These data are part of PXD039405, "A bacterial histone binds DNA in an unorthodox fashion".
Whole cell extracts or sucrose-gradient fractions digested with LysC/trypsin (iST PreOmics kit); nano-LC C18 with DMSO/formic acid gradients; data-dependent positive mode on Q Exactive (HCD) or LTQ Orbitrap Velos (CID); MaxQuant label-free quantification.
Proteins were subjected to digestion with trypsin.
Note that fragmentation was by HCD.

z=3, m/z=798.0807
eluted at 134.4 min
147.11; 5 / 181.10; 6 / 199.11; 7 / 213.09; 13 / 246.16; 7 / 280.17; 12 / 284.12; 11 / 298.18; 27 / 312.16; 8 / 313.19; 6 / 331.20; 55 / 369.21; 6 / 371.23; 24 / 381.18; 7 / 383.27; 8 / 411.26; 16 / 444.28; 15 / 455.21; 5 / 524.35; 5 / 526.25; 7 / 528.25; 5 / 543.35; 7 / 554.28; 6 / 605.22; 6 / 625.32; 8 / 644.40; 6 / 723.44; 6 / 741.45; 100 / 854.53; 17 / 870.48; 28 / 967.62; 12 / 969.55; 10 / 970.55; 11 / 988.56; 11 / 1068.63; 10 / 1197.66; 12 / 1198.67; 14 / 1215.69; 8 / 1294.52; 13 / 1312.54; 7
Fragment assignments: 147.11 (y1); 181.10 (int(PT-H2O)); 199.11 (int(PT)); 213.09 (b2-H2O); 280.17 (int(PTV-H2O)); 298.18 (int(PTV)); 312.16 (b3-H2O); 313.19 (y3-H2O); 331.20 (y3); 371.23 (y7(2+)); 411.26 (int(IPTV)); 444.28 (y4); 543.35 (y5); 605.22 (int(PNYDD)); 644.40 (y6); 723.44 (y7-H2O); 741.45 (y7); 854.53 (y8); 967.62 (y9); 1294.52 (b12-H2O); 1312.54 (b12)
Candidates:
1. ETVSFGPNYDDSLLIPTVLPSK, 0.90
Modified residues: none | Calculated monoisotopic mass: 2391.2210 Da | Precursor error: -0.3 ppm | From protein: DNA gyrase subunit A (gyrA, Q6MRR7) | Location: 143-164 | Measured neutral mass: 2391.220 Da | Residues whose order the peaks leave open: E1-S12, P20-S21
Likely co-fragmented peptide: APDIEVVPLIWDAR (2+), giving 246.16 (y2); 284.12 (b3); 526.25 (b5); 870.48 (y7); 969.55 (y8); 1197.66 (y10)